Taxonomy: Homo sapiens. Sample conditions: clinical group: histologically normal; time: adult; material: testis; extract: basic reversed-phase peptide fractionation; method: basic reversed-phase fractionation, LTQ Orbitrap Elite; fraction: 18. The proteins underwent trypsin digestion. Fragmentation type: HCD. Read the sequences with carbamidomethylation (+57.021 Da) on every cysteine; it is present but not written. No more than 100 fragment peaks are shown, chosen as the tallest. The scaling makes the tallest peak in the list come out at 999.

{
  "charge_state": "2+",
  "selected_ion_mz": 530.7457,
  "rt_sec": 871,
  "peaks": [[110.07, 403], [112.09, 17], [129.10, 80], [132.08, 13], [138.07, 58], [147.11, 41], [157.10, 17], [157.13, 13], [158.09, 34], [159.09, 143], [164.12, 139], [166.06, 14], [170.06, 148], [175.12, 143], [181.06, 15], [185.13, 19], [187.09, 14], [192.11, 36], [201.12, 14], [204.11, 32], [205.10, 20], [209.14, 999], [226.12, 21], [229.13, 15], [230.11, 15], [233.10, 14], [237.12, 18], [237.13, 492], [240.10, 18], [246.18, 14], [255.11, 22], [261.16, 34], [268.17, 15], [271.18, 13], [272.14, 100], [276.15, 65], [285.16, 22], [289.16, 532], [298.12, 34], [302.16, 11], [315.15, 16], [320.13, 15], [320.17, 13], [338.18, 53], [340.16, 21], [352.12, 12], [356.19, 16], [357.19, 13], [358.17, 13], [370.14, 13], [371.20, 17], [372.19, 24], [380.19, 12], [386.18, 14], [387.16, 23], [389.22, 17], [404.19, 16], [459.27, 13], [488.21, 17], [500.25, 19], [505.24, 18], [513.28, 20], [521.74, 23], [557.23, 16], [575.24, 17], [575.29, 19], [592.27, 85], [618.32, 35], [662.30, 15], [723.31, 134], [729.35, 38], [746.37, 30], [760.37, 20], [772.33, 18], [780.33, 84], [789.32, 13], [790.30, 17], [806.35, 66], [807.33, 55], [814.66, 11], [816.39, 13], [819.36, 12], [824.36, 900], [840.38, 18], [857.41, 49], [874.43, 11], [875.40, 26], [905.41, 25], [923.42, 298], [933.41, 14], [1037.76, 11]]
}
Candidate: HVTMSTN[Deamidated]NR
Posterior probability: 99%
Other candidates: none
Mods: deamidation on N7
Elemental formula: C41H69N15O16S
Monoisotopic mass: 1059.4767 Da
Protein match: Tudor domain-containing protein 7 (TDRD7, Q8NHU6)
Protein positions: 180-188
Taxon: Homo sapiens
Observed mass: 1059.477 Da
Residues the ladder does not order: none
Fragment ions:
- imm. H, 110.07
- imm. R-NH3, 112.09
- y1-NH3, 158.09
- y1, 175.12
- VT internal, 201.12
- TM-CO internal, 205.10
- a2, 209.14
- TM internal, 233.10
- b2, 237.13
- y2-NH3, 272.14
- y2, 289.16
- TMS internal, 320.13
- b3-H2O, 320.17
- b3, 338.18
- y3-H2O, 386.18
- y3-NH3, 387.16
- y3, 404.19
- y4-NH3, 488.21
- y4, 505.24
- precursor-H2O^2, 521.74
- y5-NH3, 575.24
- y5, 592.27
- y6, 723.31
- b7, 772.33
- y7-H2O, 806.35
- y7-NH3, 807.33
- y7, 824.36
- y8-H2O, 905.41
- y8, 923.42